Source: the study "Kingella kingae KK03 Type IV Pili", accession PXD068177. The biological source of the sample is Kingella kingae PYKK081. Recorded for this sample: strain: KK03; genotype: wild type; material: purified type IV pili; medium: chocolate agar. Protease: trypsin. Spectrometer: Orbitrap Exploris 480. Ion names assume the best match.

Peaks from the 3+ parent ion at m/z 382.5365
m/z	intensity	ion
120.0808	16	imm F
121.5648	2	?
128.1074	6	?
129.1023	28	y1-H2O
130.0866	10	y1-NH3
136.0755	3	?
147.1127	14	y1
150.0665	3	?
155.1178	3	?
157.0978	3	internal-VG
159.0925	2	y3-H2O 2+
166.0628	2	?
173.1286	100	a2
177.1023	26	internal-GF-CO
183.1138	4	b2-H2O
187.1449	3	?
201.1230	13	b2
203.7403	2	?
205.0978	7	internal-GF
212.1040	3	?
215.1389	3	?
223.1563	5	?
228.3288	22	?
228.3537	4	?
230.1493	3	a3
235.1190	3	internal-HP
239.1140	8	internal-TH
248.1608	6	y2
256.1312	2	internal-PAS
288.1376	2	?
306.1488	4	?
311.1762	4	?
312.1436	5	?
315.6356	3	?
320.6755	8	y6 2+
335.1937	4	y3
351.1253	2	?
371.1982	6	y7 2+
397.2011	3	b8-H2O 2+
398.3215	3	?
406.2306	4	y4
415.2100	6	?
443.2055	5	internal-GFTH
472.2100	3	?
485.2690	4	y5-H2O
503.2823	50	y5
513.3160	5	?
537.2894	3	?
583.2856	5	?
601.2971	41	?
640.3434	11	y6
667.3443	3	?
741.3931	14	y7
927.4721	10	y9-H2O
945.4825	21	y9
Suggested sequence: TVGFTHPASTK (0.99)
Molecular formula: C51H80N14O16 | Monoisotopic mass: 1144.5877 Da | Explained intensity: 72% | Organism: Kingella kingae | Neutral mass: 1144.588 Da